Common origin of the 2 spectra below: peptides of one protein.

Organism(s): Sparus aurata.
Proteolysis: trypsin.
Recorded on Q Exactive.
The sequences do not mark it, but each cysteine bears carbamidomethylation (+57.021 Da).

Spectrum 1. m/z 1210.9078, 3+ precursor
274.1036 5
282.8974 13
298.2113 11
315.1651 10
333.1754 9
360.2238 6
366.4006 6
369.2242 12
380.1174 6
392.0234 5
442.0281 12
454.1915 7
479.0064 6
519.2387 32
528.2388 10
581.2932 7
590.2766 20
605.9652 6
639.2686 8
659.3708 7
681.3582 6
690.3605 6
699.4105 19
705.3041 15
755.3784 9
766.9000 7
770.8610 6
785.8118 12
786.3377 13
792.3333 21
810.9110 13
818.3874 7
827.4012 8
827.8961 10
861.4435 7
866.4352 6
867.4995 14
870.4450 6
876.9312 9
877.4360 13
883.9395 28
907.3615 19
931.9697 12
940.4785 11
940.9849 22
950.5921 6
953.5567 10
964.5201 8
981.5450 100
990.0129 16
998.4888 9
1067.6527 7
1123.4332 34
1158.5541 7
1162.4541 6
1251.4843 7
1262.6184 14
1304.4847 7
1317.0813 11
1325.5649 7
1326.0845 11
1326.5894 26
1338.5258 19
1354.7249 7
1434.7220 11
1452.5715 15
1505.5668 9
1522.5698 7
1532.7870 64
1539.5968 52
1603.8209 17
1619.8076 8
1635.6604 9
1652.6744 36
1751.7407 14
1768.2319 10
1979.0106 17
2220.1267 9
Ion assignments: 981.5450 = b10+; 1539.5968 = y15+; 1652.6744 = y16+; 1123.4332 = y11+; 519.2387 = y5+; 883.9395 = b18++; 940.9849 = b19++ iso1; 792.3333 = y8+; 590.2766 = y6+; 1338.5258 = y13+; 699.4105 = b7+; 907.3615 = y9+; 1979.0106 = b20+; 990.0129 = b20++; 705.3041 = y7+; 1452.5715 = y14+; 1751.7407 = y17+; 867.4995 = b9+; 931.9697 = b19-NH3++; 1317.0813 = y26-NH3++; 298.2113 = b3+; 940.4785 = b19++; 1434.7220 = b15+; 315.1651 = y3-H2O+; 1635.6604 = y16-NH3+; 333.1754 = y3+; 1619.8076 = b17+; 964.5201 = b10-NH3+; 1251.4843 = y12+; 1522.5698 = y15-NH3+; 454.1915 = int(PPGSD); 360.2238 = int(FLV); 274.1036 = int(SDA)
Suggested sequence: LIAASSRPANPPGSDGQFLVLSNSQSEDSDAGEEGK - firm

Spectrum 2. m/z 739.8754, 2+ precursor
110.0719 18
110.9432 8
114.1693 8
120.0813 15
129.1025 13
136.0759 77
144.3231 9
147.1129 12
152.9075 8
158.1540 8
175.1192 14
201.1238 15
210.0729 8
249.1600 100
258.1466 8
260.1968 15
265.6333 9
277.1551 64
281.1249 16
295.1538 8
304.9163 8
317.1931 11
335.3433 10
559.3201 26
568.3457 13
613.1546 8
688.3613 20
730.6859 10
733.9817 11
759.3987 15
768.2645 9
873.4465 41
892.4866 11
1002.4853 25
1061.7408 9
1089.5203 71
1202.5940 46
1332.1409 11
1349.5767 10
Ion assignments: 249.1600 = a2+; 136.0759 = Imm-Y; 1089.5203 = y10+; 277.1551 = b2+; 1202.5940 = y11+; 873.4465 = y8+; 559.3201 = y5+; 1002.4853 = y9+; 688.3613 = y6+; 201.1238 = int(LS); 759.3987 = y7+; 175.1192 = y1+; 317.1931 = y3+
Suggested sequence: IYLSENAEELAAR - firm

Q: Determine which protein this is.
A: DCC-interacting protein 13-alpha (APPL1, A0A671X9V0).

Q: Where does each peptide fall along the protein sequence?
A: IYLSENAEELAAR (378-390), LIAASSRPANPPGSDGQFLVLSNSQSEDSDAGEEGK (666-701).

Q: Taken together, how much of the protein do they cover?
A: Coverage = 49/708 residues = 7%.